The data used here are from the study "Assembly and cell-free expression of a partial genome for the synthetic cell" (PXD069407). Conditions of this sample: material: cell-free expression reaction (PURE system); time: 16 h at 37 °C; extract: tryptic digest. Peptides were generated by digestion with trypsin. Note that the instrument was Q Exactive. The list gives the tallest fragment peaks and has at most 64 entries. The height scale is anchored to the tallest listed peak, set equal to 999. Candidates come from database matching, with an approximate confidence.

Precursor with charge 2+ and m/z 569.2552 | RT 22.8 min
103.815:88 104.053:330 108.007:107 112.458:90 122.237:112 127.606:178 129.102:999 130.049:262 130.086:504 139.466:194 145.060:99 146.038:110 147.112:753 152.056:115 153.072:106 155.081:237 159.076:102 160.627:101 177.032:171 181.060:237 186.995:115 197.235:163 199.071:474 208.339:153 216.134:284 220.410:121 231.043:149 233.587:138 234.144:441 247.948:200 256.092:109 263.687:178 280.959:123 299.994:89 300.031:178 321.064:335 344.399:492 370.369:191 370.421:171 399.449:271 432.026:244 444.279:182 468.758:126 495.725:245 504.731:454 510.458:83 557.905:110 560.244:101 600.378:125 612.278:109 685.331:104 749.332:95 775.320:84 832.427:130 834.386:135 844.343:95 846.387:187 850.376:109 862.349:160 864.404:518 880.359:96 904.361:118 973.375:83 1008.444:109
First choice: EC(+305.07)RPLSK
Match probability: 90%
Competing matches: none
Modified residues: glutathionylation on C2
Chemical formula: C44H76N14O17S2
Theoretical neutral mass: 1136.4954 Da
Precursor mass error: +0.4 ppm
Intensity explained: 33%
Protein match: Small ribosomal subunit protein uS17 (rpsQ, P0AG65)
Neutral mass: 1136.496 Da
Residues whose order the peaks leave open: P4-L5
Explained peaks: 147.112 y1, 234.144 y2, 444.279 y4, 600.378 y5, 504.731 y6(2+), 904.361 b5, 129.102 y1-H2O, 130.086 y1-NH3, 216.134 y2-H2O, 495.725 y6-H2O(2+), 973.375 b6-H2O, 560.244 p-H2O(2+), 775.320 internal C(+305.07)RPL